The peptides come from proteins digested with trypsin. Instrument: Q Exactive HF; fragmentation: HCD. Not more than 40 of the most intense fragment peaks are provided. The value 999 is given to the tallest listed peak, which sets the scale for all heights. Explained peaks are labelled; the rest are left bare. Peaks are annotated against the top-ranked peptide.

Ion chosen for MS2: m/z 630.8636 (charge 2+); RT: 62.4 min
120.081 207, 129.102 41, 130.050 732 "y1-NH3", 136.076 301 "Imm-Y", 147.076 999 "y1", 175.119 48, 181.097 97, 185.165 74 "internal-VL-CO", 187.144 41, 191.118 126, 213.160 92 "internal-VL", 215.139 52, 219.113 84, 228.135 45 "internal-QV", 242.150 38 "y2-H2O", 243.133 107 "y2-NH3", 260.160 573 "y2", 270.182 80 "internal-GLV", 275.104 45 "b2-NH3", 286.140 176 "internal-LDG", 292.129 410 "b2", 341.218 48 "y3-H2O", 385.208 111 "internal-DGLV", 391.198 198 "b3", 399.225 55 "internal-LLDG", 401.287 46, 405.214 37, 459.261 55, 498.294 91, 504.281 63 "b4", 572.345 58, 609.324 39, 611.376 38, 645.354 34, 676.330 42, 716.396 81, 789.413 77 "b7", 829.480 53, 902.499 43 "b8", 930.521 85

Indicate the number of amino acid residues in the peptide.
11 residues.

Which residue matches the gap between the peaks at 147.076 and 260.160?
The two peaks differ by 113.084; this matches leucine or isoleucine (L/I), residue mass 113.084.

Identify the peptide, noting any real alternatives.
YQVLLDGLVLQ (prob. 0.99)

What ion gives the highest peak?
m/z: 147.076 | Ion: y1 | Description: the last residue (Q), charge 1+

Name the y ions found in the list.
y1 and y2.

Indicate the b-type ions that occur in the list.
b2, b3, b4, b7 and b8.

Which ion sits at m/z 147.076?
The ion y1 accounts for m/z 147.076: the last residue (Q), charge 1+.